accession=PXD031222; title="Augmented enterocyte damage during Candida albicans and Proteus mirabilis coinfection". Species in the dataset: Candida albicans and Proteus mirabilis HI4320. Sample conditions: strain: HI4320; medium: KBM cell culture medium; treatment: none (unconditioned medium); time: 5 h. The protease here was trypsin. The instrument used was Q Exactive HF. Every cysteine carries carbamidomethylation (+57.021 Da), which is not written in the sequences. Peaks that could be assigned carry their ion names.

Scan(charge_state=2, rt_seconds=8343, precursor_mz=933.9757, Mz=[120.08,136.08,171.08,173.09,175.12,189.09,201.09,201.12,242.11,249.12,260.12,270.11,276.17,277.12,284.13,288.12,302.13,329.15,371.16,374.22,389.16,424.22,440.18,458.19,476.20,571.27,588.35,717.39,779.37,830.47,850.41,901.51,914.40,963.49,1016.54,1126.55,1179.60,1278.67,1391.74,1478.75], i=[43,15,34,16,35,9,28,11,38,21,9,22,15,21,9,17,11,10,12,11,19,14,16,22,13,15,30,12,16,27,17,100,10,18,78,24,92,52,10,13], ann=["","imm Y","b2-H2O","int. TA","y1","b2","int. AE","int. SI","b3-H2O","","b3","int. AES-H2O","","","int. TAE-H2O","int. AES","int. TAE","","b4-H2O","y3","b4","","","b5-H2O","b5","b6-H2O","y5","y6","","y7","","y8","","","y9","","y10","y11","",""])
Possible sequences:
- STAESIVYN[Deamidated]ALETLAQR - confident
Mods: deamidation on N9; Formula: C80H131N21O30; Bonds covered: 13 of 16; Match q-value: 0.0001; Protein match: Small ribosomal subunit protein uS7 (rpsG, B4EYV8); Organism: Proteus mirabilis; Measured neutral mass: 1865.937 Da; Residues whose order the peaks leave open: S1-T2, T13-L14, A15-Q16